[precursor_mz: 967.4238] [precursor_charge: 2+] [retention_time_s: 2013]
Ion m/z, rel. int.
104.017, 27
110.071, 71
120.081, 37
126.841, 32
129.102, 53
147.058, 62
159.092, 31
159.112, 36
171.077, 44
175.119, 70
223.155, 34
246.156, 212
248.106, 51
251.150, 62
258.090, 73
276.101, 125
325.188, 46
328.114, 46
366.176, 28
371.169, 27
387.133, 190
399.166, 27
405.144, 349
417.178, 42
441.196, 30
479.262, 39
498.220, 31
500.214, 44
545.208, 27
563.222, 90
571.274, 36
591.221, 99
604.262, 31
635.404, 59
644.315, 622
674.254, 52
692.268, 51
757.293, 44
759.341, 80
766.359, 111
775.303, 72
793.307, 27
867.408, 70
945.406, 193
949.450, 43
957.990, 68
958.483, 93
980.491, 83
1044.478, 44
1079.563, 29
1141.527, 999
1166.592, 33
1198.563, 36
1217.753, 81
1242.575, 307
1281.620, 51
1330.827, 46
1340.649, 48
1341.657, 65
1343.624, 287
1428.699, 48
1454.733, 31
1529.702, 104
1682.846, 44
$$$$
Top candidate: C[+71.0371]TEWTTPVGEDPWDAR
Confidence in the match: more likely than not, 70%
Also possible: none close
Neutral mass: 1932.833 Da
Fragment ions: 175.119 y1+, 246.156 y2+, 644.315 y5+, 759.341 y6+, 945.406 y8+, 1044.478 y9+, 1141.527 y10+, 1242.575 y11+, 1343.624 y12+, 1529.702 y13+, 276.101 b2+, 405.144 b3+, 591.221 b4+, 692.268 b5+, 258.090 b2-H2O+, 387.133 b3-H2O+, 674.254 b5-H2O+, 775.303 b6-H2O+, 147.058 a1+, 248.106 a2+, 399.166 internal-DPW, 417.178 internal-TEW, 498.220 internal-PVGED, 159.092 W immonium

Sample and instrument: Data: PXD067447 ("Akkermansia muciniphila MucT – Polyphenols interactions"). The sample was obtained from Akkermansia muciniphila ATCC BAA-835. Protease: trypsin. Which instrument and fragmentation? Orbitrap Exploris 480 and HCD.